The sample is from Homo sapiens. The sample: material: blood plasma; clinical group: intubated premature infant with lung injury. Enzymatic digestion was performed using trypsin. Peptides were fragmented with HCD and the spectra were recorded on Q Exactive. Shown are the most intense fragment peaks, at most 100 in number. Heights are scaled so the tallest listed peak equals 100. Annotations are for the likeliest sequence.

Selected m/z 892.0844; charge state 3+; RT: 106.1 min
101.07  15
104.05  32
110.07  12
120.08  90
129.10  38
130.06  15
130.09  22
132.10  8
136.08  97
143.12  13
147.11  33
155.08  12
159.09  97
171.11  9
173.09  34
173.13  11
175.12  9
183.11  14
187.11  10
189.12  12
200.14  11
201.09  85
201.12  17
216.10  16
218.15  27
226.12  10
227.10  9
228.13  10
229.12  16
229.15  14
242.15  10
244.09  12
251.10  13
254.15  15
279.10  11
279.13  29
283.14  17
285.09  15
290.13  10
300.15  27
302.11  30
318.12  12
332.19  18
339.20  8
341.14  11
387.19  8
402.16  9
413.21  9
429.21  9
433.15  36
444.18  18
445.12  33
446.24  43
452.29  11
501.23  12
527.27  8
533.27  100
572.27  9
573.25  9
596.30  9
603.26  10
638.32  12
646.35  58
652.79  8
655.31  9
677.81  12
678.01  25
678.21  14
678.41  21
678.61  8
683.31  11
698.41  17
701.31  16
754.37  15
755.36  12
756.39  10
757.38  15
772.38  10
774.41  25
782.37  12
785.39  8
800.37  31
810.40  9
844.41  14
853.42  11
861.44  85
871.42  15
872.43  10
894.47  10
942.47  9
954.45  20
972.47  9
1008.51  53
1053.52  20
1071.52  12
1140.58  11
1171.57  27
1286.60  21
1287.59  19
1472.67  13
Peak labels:
  533.27 y5
  136.08 imm Y
  159.09 imm W
  120.08 imm F
  201.09 b2
  861.44 y8
  646.35 y6
  1008.51 y9
  446.24 y4
  129.10 y1-18
  433.15 int. MWD
  173.09 a2
  147.11 y1
  104.05 imm M
  800.37 b8
  302.11 int. WD
  1171.57 y10
  218.15 y2
  300.15 b3
  774.41 y7
  130.09 y1-17
  1286.60 y11
  954.45 b10-18
  1053.52 b11-18
  332.19 y3
  201.12 y2-17
  216.10 int. SQ
  701.31 b7
  229.12 int. EV
  101.07 imm Q
  871.42 b9
  757.38 y7-17
  844.41 y8-17
  251.10 int. DY-28
  1472.67 y12
  143.12 int. VA-28
  244.09 int. DQ
  1071.52 b11
  782.37 b8-18
  318.12 int. MW
  200.14 y2-18
  279.10 int. DY
  683.31 b7-18
  228.13 int. QV
  290.13 int. MW-28
  187.11 int. VS
  756.39 y7-18
  242.15 int. QL
  429.21 y4-17
  171.11 int. VA
  402.16 int. SADQ
  573.25 b6
  972.47 b10
  387.19 b4
Best hit: AEVSADQVATVMWDYFSQLSNNAK
Certainty: 0.99
Intensity explained: 72% | Backbone bonds with an ion: 21 of 23 | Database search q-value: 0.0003 | Species: Homo sapiens | Neutral mass: 2673.231 Da